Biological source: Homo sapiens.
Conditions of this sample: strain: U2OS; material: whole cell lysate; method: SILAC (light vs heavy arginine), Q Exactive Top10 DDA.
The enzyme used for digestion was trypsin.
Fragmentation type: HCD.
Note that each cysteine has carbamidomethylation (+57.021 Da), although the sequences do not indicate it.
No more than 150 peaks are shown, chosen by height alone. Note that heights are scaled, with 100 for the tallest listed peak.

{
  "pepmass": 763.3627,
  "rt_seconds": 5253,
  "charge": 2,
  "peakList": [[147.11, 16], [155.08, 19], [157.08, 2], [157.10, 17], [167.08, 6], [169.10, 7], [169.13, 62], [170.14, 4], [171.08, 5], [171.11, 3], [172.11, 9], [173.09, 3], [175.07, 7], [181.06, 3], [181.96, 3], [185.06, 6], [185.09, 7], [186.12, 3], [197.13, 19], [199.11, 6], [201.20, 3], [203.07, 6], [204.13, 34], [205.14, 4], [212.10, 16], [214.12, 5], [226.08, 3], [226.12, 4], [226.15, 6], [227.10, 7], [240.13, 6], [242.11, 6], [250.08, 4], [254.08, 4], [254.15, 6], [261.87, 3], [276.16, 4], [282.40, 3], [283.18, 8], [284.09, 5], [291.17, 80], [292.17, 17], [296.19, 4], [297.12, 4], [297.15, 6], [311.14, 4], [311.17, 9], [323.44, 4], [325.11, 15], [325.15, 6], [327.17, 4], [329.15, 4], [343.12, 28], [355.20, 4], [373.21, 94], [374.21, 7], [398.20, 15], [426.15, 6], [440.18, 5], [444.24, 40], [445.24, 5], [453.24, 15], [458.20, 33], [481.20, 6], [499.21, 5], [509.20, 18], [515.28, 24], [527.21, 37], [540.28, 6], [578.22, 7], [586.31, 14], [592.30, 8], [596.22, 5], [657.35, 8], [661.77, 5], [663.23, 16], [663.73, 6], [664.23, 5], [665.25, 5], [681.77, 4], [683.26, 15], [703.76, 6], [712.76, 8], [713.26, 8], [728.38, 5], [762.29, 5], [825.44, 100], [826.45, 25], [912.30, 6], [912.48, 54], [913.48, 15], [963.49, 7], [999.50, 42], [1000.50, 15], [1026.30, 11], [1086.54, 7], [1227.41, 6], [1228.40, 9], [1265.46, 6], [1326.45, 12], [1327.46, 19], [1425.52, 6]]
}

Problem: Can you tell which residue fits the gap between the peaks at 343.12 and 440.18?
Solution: The observed gap, 97.06, agrees with the residue mass of proline (P), 97.05.

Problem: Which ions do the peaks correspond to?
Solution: 147.11 = y1 +K; 276.16 = y2 +E; 373.21 = y3 +P; 444.24 = y4 +A; 515.28 = y5 +A; 586.31 = y6 +A; 657.35 = y7 +A; 728.38 = y8 +A; 825.44 = y9 +P; 912.48 = y10 +S; 999.50 = y11 +S; 1086.54 = y12 +S; 592.30 = y13++ +P; 343.12 = b4; 440.18 = b5 +P; 527.21 = b6 +S; 355.20 = y3-H2O; 181.06 = b2-H2O; 325.11 = b4-H2O; 509.20 = b6-H2O; 683.26 = b8-H2O; 171.08 = a2; 499.21 = a6; 155.08 = int(GP); 157.10 = int(PS-CO); 167.08 = int(PS-H2O); 169.10 = int(PA); 175.07 = int(SS); 185.09 = int(PS); 199.11 = int(PE-CO); 214.12 = int(AAA); 227.10 = int(PE); 240.13 = int(PAA); 242.11 = int(SGP); 311.17 = int(PAAA); 327.17 = int(SPAA); 329.15 = int(SSGP); 453.24 = int(PAAAAA); 374.21 = y3 iso1; 445.24 = y4 iso1; 826.45 = y9 iso1; 913.48 = y10 iso1; 1000.50 = y11 iso1

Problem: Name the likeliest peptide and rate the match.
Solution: (pyro)-QSSGPSSSPAAAAAPEK (prob. 99%)

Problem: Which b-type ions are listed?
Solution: b4, b5 and b6.

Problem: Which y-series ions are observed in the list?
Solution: y1, y2, y3, y4, y5, y6, y7, y8, y9, y10, y11, y12 and y13.

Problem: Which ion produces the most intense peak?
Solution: At m/z 825.44 the ion is y9, which denotes the last 9 residues (PAAAAAPEK), charge 1+.

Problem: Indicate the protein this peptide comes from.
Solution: CAP-Gly domain-containing linker protein 2 (CLIP2, Q9UDT6), residues 47 to 63.